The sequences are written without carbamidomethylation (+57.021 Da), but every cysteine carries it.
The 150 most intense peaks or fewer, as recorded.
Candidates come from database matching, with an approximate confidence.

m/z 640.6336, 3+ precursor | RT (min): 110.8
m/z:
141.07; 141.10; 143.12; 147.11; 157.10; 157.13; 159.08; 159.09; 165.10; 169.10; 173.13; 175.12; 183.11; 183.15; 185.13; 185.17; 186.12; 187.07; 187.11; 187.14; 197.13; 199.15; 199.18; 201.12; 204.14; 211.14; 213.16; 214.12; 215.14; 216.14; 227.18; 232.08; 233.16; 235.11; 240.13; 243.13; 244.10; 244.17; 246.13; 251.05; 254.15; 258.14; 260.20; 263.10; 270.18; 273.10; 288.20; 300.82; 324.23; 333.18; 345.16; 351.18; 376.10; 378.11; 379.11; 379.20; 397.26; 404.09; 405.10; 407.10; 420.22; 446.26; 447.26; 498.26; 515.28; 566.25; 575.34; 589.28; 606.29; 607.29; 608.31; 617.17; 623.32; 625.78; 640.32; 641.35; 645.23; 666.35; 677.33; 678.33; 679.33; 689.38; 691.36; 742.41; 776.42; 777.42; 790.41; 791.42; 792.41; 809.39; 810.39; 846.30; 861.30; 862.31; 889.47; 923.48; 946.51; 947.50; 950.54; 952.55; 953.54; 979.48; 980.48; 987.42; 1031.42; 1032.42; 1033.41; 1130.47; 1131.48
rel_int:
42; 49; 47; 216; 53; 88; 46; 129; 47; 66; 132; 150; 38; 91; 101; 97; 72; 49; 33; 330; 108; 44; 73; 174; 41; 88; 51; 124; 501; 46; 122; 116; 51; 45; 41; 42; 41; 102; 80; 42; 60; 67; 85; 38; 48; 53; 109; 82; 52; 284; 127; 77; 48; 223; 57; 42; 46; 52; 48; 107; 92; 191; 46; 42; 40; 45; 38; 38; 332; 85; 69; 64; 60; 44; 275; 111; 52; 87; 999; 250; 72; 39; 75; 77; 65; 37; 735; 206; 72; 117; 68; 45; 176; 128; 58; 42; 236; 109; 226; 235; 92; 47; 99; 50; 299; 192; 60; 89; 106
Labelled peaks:
- y1, 147.11
- y3, 333.18
- y4, 446.26
- y5, 606.29
- y6, 677.33
- y7, 790.41
- y8, 889.47
- y9, 946.51
- b2, 214.12
- b3, 351.18
- b8, 861.30
- b10, 1031.42
- b11, 1130.47
- y2-H2O, 258.14
- a2, 186.12
- int. LGV, 270.18
- int. IAC, 345.16
- y4 M+1, 447.26
- y5 M+1, 607.29
- y6 M+1, 678.33
- y7 M+1, 791.42
- b10 M+1, 1032.42
Best candidate: VNHALSEGLGVIACIGEK and an iron(III) ion in place of three protons (+52.911 Da), position not fixed by the fragments - probable, 90%
Observed mass: 1918.879 Da

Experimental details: Sample organism: Rattus norvegicus. Experimental condition: strain: Sprague-Dawley; material: liver; treatment: disulfiram; dose: 100 mg/kg body weight; medium: standard diet; time: 12 weeks. enzyme=trypsin. Mass spectrometer Q Exactive, fragmentation HCD.